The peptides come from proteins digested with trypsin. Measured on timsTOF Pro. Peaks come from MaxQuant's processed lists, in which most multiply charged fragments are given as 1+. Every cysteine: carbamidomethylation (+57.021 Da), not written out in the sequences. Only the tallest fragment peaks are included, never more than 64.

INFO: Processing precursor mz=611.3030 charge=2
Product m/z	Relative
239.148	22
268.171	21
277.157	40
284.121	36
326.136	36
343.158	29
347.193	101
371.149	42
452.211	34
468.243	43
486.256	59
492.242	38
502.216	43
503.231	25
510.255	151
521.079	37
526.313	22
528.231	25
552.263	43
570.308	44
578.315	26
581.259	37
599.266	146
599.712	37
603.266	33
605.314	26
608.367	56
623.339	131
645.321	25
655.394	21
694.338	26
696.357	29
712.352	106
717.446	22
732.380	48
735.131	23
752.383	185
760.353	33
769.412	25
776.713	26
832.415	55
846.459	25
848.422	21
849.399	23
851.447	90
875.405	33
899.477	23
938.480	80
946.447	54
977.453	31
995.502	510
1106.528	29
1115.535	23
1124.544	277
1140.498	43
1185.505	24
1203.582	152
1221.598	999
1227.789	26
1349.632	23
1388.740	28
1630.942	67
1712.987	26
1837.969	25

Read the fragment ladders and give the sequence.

Given a precursor m/z of 611.3030 and a charge of 2+, the neutral mass equals 1220.591 Da.

The y series is read from the C-terminus and starts from water plus a proton (19.018):
y 347.193: +328.175 = an unresolved gap
y 510.255: +163.062 = Y
y 623.339: +113.084 = L/I
y 752.383: +129.044 = E
y 851.447: +99.064 = V
y 938.480: +87.033 = S
y 995.502: +57.022 = G
y 1124.544: +129.042 = E
Last y ion to whole peptide (MH+): 97.05 = P

Start at 1.007 (a proton) and follow the b series from the N-terminus:
b 284.121: +283.114 = maybe P + W; order not shown
b 371.149: +87.028 = S
b 599.266: +228.117 = maybe D + L/I, or E + V; order not shown
b 712.352: +113.086 = L/I
b 875.405: +163.053 = Y
b 946.447: +71.042 = A
MH+ - H2O - last b ion: 257.14 = maybe E + K, or R + T; order not shown

That gives PEGSVELYA[257.14 Da]; these steps do not settle the rest. Leu and Ile weigh the same, so both are written L.

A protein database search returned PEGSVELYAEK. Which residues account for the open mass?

257.14: EK, 257.138 by calculation
Its calculated mass is 1220.592 Da, and the precursor gives 1220.591.

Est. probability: 0.99
Labelled peaks: int LY 277.157, b3 284.121, a4 343.158, y3 347.193, b4 371.149, b5-18 452.211, y4-18 492.242, y4 510.255, b6-18 581.259, b6 599.266, y5 623.339, b7-18 694.338, b7 712.352, y6 752.383, y7 851.447, b8 875.405, y8 938.480, b9 946.447, y9 995.502, y10-18 1106.528, y10 1124.544, precursor 1221.598